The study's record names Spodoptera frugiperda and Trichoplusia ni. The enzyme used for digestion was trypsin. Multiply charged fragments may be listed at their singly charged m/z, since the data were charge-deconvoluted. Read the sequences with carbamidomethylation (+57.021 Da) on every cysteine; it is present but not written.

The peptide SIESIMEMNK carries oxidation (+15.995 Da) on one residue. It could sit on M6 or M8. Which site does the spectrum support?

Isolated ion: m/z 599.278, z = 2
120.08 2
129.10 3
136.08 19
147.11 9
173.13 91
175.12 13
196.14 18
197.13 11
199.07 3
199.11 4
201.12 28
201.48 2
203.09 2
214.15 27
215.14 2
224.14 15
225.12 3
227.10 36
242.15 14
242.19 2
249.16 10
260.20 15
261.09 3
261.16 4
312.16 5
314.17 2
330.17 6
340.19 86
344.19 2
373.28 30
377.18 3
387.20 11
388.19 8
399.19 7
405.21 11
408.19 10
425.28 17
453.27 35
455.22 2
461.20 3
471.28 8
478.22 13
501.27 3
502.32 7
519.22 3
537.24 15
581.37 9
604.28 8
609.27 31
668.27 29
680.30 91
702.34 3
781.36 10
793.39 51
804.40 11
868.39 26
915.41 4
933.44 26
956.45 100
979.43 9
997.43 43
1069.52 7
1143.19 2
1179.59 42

The observation of y(3) at 408.19 and y(4) at 537.24 is consistent with M8 and inconsistent with M6. Assigned site M8: SIESIMEM[+15.9949]NK.

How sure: very strong, 99%
Peak annotations: y(1) +K at 147.11; y(2) +N at 261.16; y(3) +M[+15.9949] at 408.19; y(4) +E at 537.24; y(5) +M at 668.27; y(6) +I at 781.36; y(7) +S at 868.39; y(8) +E at 997.43; b(2) +SI at 201.12; b(3) +E at 330.17; y(1)-18 at 129.10; y(4)-18 at 519.22; y(5)-64 at 604.28; y(7)-64 at 804.40; y(8)-64 at 933.44; y(8)-18 at 979.43; b(3)-18 at 312.16; b(4)-18 at 399.19; a(2) at 173.13